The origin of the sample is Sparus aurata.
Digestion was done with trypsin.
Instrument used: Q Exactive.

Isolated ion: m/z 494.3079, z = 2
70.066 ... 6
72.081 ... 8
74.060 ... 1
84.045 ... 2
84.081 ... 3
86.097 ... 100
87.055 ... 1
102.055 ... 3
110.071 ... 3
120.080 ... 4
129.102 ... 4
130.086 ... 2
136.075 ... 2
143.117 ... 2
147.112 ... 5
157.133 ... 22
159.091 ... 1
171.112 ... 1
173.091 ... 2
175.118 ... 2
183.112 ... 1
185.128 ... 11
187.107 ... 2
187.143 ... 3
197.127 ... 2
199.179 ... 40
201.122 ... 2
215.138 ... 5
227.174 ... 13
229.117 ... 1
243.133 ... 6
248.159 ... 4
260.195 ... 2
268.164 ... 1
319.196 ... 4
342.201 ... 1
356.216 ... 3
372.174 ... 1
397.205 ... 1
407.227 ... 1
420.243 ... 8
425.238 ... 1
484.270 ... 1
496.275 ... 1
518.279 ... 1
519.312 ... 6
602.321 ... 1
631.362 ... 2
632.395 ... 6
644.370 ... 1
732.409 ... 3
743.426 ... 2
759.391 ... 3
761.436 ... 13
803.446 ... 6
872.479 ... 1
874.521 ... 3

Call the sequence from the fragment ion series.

The precursor appears at m/z 494.3079 with charge 2+; its neutral mass is 986.601 Da.

Take water plus a proton (19.018) as the start and read the y series from the C-terminus:
y1 147.112: +128.094 = K
y2 248.159: +101.047 = T
y3 319.196: +71.037 = A
y4 420.243: +101.047 = T
y5 519.312: +99.069 = V
y6 632.395: +113.083 = L/I
y7 761.436: +129.041 = E
y8 874.521: +113.085 = L/I
What remains between the final y ion and the whole peptide (MH+)? 113.09 = L/I

The b series is read from the N-terminus and starts from a proton (1.007):
b2 227.174: +226.167 = a gap consistent with L/I + L/I
b3 356.216: +129.042 = E

Peptide: LLEIVTATK | calculated mass: 986.601 Da. Note that the steps do not separate L from I.

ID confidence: firm, 99%
Peak identities:
imm(V)	72.081
imm(T)	74.060
imm(E-H2O)	84.045
imm(K-NH3)	84.081
imm(L/I)	86.097
imm(E)	102.055
y1-H2O	129.102
y1-NH3	130.086
y1	147.112
internal TA	173.091
internal VT-H2O	183.112
a2	199.179
internal VT	201.122
internal LE-CO	215.138
b2	227.174
internal LE	243.133
y2	248.159
y3	319.196
internal EIV	342.201
b3	356.216
y4	420.243
y5	519.312
y6	632.395
y7-H2O	743.426
y7	761.436
y8	874.521